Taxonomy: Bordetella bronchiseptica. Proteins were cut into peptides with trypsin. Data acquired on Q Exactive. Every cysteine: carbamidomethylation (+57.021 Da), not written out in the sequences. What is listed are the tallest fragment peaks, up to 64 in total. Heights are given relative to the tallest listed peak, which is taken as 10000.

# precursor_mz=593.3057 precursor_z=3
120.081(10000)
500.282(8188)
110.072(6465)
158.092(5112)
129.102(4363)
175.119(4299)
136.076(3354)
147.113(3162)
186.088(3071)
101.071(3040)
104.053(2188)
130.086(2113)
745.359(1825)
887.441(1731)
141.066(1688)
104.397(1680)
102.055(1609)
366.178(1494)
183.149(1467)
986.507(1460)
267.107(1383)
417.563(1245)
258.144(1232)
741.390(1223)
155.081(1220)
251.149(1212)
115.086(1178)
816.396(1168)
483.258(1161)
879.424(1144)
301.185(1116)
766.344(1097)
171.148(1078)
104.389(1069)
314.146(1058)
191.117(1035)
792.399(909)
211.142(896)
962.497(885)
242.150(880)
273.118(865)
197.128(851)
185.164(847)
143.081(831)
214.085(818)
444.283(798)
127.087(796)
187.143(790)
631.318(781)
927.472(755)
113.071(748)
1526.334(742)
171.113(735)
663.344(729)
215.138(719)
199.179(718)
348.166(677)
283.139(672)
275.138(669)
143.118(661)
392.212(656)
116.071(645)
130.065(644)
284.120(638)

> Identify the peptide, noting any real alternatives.
NAQLVHEVAANMPLDR (secure, 99%)

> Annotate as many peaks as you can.
y1 at 175.119; y4 at 500.282; y5 at 631.318; y6 at 745.359; y7 at 816.396; y8 at 887.441; y9 at 986.507; b2 at 186.088; b3 at 314.146; b6 at 663.344; b7 at 792.399; b9 at 962.497; y2-17 at 273.118; y4-17 at 483.258; a2 at 158.092; int(VAA) at 242.150; int(VHE-18) at 348.166; int(VHE) at 366.178; Imm-Q at 101.071; Imm-E at 102.055; Imm-M at 104.053; Imm-H at 110.072

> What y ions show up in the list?
y1, y4, y5, y6, y7, y8 and y9.